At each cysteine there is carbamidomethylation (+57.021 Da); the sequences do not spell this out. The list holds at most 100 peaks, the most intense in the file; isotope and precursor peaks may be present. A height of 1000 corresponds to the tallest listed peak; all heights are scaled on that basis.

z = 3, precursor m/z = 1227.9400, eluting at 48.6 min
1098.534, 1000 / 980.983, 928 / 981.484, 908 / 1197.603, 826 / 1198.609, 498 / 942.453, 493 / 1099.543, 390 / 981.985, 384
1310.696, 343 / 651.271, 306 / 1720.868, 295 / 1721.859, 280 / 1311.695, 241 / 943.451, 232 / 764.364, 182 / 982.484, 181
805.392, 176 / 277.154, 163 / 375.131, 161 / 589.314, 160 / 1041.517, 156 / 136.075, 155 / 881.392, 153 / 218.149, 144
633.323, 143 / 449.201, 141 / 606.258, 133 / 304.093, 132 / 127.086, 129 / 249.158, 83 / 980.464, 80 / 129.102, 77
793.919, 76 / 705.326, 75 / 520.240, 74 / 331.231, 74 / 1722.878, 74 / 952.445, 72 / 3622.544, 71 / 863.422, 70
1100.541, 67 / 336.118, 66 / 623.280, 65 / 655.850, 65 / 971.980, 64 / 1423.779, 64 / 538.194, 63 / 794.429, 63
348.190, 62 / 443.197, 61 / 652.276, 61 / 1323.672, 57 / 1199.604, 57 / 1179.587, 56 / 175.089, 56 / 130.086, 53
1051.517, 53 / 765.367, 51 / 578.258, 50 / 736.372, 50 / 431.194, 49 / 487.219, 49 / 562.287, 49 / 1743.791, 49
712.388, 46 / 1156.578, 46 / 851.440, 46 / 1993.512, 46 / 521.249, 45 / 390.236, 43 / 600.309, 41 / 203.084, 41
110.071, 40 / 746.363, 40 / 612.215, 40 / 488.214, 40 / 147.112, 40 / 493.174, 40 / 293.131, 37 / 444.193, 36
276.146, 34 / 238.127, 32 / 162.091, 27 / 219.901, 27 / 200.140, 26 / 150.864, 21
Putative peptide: (carb)-MVHYGHSNQLRQARAMGDYLIVGVHTDEEIAK
Conf.: 0.90
Theoretical neutral mass: 3680.7940 Da | Precursor mass error: +1.1 ppm | Explained intensity: 72% | Cleavages seen: 14 of 31 | Species: Homo sapiens | Neutral mass: 3680.798 Da
Annotated peaks:
- y1, 147.112
- y2, 218.149
- y3, 331.231
- y5, 589.314
- y7, 805.392
- y8, 942.453
- y9, 1041.517
- y10, 1098.534
- y11, 1197.603
- y12, 1310.696
- y12++, 655.850
- y13, 1423.779
- y13++, 712.388
- y14++, 793.919
- y15++, 851.440
- y18++, 980.983
- y1-H2O, 129.102
- y1-NH3, 130.086
- y2-H2O, 200.140
- y11-H2O, 1179.587
- y18-H2O++, 971.980
- internal AM-CO, 175.089
- internal AM, 203.084
- internal YL-CO, 249.158
- internal YL, 277.154
- internal MGD, 304.093
- internal GDY, 336.118
- internal AMGD, 375.131
- internal YLI, 390.236
- internal GDYL, 449.201
- imm H, 110.071
- imm Y, 136.075
- y8 iso1, 943.451
- y18++ iso1, 981.484
- y18++ iso2, 981.985
- y18++ iso3, 982.484
- y10 iso1, 1099.543
- y10 iso2, 1100.541
- y11 iso1, 1198.609
- y11 iso2, 1199.604
- y12 iso1, 1311.695

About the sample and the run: The origin of the sample is Homo sapiens. The technique used to fragment the peptides was HCD.